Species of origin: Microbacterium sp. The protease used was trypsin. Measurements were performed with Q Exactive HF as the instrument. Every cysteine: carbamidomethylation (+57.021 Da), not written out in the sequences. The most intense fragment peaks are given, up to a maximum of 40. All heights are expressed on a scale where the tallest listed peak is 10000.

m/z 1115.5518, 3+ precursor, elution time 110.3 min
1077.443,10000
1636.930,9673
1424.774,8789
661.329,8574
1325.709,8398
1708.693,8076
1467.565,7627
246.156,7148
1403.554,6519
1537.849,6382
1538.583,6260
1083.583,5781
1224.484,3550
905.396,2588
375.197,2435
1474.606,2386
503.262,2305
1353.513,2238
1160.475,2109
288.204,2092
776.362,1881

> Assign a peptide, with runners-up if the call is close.
ITGIAQRLDDLEVLVGLANEM[Oxidation]GDEDSAQEAR 99%

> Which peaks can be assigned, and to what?
- 246.156: y2
- 375.197: y3
- 503.262: y4
- 661.329: y6
- 776.362: y7
- 905.396: y8
- 1077.443: y10
- 1083.583: b10
- 1160.475: y11-CH4SO
- 1224.484: y11
- 1325.709: b12
- 1353.513: y12
- 1424.774: b13
- 1467.565: y13
- 1474.606: y14-CH4SO
- 1537.849: b14
- 1538.583: y14
- 1636.930: b15
- 1708.693: y16

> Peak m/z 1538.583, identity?
For m/z 1538.583, the assignment is y14: the last 14 residues (ANEMGDEDSAQEAR), charge 1+.

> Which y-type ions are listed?
y2, y3, y4, y6, y7, y8, y10, y11, y12, y13, y14 and y16.